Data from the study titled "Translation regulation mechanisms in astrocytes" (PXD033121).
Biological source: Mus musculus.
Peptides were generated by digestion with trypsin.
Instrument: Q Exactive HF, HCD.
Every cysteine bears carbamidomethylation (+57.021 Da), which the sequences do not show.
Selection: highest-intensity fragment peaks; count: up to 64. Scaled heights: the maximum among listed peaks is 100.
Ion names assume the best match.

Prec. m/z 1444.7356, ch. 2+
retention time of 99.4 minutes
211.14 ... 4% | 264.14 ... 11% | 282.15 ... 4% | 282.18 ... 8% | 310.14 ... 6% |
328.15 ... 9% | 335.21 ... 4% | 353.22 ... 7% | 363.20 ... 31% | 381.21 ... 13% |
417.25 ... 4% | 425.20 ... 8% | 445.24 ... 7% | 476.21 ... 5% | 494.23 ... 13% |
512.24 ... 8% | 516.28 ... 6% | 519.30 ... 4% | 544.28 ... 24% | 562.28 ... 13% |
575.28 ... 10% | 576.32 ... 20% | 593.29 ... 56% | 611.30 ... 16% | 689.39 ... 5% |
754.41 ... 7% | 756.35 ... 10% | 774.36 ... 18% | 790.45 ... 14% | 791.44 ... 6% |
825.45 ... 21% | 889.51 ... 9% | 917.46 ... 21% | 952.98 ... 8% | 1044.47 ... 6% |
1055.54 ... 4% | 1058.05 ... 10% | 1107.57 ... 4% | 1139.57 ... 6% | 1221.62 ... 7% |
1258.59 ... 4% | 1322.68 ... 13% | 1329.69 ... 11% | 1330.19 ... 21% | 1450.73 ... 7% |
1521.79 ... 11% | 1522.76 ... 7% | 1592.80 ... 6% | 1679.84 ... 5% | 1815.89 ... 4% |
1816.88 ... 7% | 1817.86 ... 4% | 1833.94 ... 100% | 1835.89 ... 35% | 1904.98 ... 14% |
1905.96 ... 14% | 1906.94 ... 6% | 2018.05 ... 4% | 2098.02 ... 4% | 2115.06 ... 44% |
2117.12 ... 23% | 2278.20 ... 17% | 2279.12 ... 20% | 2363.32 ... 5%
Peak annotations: [(211.14, "internal PL"), (282.18, "internal PLA"), (310.14, "b3-H2O"), (328.15, "b3"), (381.21, "internal PPSV"), (425.20, "b4"), (445.24, "internal YPLA"), (494.23, "b5-H2O"), (512.24, "b5"), (519.30, "y4"), (544.28, "internal PPSVY"), (576.32, "y5"), (593.29, "b6-H2O"), (611.30, "b6"), (689.39, "y6"), (756.35, "b7-H2O"), (774.36, "b7"), (790.45, "y7"), (889.51, "y8"), (917.46, "y18 2+"), (952.98, "y19 2+"), (1055.54, "b10"), (1058.05, "y21 2+"), (1107.57, "y10"), (1139.57, "y22 2+"), (1221.62, "y11"), (1322.68, "y12"), (1329.69, "y26 2+"), (1330.19, "y26 2+ isotope"), (1450.73, "y13"), (1521.79, "y14"), (1592.80, "y15"), (1679.84, "y16"), (1815.89, "y18-H2O"), (1816.88, "y18-NH3"), (1833.94, "y18"), (1904.98, "y19"), (2018.05, "y20"), (2115.06, "y21"), (2278.20, "y22")]
Peptide matches:
* (fo)-TTPPSVYPLAPGSAAQTNSMVTLGCLVK: moderate
* T(fo)TPPSVYPLAPGSAAQTNSMVTLGCLVK: very weak
* TT(fo)PPSVYPLAPGSAAQTNSMVTLGCLVK: very weak
The peaks do not settle the modification site.